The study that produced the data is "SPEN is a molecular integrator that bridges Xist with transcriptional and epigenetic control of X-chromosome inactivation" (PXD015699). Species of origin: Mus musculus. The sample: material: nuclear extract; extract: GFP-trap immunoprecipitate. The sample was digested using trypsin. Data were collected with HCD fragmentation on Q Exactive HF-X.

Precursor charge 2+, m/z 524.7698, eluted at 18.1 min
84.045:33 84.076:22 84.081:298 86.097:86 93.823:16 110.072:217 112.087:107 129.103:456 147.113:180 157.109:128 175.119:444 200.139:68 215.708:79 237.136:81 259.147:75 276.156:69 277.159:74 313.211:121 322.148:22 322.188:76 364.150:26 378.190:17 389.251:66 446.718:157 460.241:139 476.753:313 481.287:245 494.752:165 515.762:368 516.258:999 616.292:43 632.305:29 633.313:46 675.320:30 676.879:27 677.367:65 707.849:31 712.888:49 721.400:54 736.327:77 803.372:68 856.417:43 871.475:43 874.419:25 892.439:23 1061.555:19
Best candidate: RRCDELTR
Confidence in the match: secure, 99%
Modifications: none | Calculated mass: 1047.5244 Da | Precursor error: +0.7 ppm | Cleavages seen: 5 of 7 | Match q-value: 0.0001 | Neutral mass: 1047.525 Da
Annotation: 516.258 (p-NH3^2), 175.119 (y1), 515.762 (p-H2O^2), 446.718 (y7^2), 157.109 (y1-H2O), 313.211 (b2), 112.087 (imm(R-NH3)), 86.097 (imm(L/I)), 736.327 (y6), 389.251 (y3), 633.313 (y5), 616.292 (y5-NH3), 856.417 (b7-H2O), 84.045 (imm(E-H2O)), 874.419 (b7), 892.439 (y7), 378.190 (b6-H2O^2)